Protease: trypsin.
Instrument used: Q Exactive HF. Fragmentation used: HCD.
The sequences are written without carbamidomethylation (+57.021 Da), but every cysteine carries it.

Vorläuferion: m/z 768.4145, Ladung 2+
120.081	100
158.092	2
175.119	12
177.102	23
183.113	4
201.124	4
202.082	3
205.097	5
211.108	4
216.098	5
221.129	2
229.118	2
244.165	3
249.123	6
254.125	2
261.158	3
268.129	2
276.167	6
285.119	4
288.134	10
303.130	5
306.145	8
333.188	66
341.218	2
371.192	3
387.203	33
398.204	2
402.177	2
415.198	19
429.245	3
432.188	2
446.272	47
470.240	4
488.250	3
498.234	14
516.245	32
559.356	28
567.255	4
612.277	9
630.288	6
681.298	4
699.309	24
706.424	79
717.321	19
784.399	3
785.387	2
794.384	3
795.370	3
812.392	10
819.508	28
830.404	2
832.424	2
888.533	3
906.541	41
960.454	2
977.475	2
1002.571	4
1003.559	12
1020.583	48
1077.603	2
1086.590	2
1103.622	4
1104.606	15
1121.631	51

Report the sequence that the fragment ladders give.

With a charge of 2+, the precursor at m/z 768.4145 amounts to 1534.814 Da as a neutral molecule.

Start at 19.018 (water plus a proton) and follow the y series from the C-terminus:
y1 175.119: +156.101 = R
y2 276.167: +101.048 = T
y3 333.188: +57.021 = G
y4 446.272: +113.084 = L/I
y5 559.356: +113.084 = L/I
y6 706.424: +147.068 = F
y7 819.508: +113.084 = L/I
y8 906.541: +87.033 = S
y9 1020.583: +114.042 = N
y10 1121.631: +101.048 = T
The whole peptide (MH+) lies 414.19 above the last y ion, matching a gap (residues unknown)

b ions read from the N-terminal end; the starting point is a proton (1.007):
b? 211.108: +210.101 = a gap (residues unknown)
b? 268.129: +57.021 = G
b? 415.198: +147.069 = F
b? 516.245: +101.047 = T
b? 630.288: +114.043 = N
b? 717.321: +87.033 = S
b? 830.404: +113.083 = L/I
b? 977.475: +147.071 = F

Reading, N- to C-terminus: <gap 210.101>GFTNSLFLLGTR (unresolved stretches are given as masses). L is written for L/I.

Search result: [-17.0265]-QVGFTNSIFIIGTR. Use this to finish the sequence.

- [-17.0265]-QV: calculated 210.100, observed 210.101
The whole peptide comes to 1534.814 Da, against 1534.814 measured.

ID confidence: 0.99
Labelled peaks: 120.081 immonium F; 158.092 y1-NH3; 175.119 y1; 177.102 internal GF-CO; 183.113 a2; 201.124 internal SI; 202.082 internal NS; 205.097 internal GF; 211.108 b2; 216.098 internal TN; 221.129 internal FT-CO; 249.123 internal FT; 261.158 internal IF; 268.129 b3; 276.167 y2; 285.119 internal TNS-H2O; 288.134 internal GFT-H2O; 303.130 internal TNS; 306.145 internal GFT; 333.188 y3; 387.203 a4; 415.198 b4; 429.245 y4-NH3; 446.272 y4; 488.250 a5; 498.234 b5-H2O; 516.245 b5; 559.356 y5; 612.277 b6-H2O; 630.288 b6; 699.309 b7-H2O; 706.424 y6; 717.321 b7; 812.392 b8-H2O; 819.508 y7; 830.404 b8; 888.533 y8-H2O; 906.541 y8; 960.454 b9-NH3; 977.475 b9; 1002.571 y9-H2O; 1003.559 y9-NH3; 1020.583 y9; 1103.622 y10-H2O; 1104.606 y10-NH3; 1121.631 y10